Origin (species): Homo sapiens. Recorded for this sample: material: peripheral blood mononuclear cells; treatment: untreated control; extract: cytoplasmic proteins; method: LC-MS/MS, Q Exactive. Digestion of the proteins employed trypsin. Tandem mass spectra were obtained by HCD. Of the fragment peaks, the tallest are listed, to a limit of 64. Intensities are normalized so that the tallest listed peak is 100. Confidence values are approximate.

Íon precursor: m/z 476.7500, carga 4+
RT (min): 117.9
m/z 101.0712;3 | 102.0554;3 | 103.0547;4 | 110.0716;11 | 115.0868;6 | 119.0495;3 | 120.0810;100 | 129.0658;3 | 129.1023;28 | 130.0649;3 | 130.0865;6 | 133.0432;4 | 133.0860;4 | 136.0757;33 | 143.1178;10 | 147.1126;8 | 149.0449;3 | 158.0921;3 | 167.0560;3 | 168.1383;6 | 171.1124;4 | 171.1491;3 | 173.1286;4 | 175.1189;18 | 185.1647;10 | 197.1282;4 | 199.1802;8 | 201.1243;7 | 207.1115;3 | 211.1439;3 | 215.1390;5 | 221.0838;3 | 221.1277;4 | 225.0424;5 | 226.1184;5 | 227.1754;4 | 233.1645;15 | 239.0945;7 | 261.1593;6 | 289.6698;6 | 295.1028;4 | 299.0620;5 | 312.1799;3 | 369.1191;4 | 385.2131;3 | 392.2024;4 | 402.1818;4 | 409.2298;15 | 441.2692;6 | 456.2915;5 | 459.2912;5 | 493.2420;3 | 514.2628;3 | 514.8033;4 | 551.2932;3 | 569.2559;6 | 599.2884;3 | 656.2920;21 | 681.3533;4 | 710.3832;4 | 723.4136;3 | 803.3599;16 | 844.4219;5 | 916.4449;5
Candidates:
1) AANKELTFLLFSC[Carbamidomethyl]PHR (secure)
Mass error: -3.4 ppm
Matched intensity: 53%
Protein match: IgG receptor FcRn large subunit p51 (FCGRT, P55899)
Location: 170-185
Protein's organism: Homo sapiens
Precursor neutral mass: 1902.971 Da
Matched peaks: imm. E (102.0554), imm. H (110.0716), a2 (115.0868), imm. F (120.0810), imm. C(cam) (133.0432), y1-NH3 (158.0921), y1 (175.1189), LT-H2O internal (197.1282), LL-CO internal (199.1802), LT internal (215.1390), LL internal (227.1754), FL-CO internal (233.1645), FL internal (261.1593), y2 (312.1799), b4 (385.2131), y3-NH3 (392.2024), y6(2+) (402.1818), y3 (409.2298), b5 (514.2628), y4 (569.2559), y5 (656.2920), b7-H2O (710.3832), y6 (803.3599), y7 (916.4449)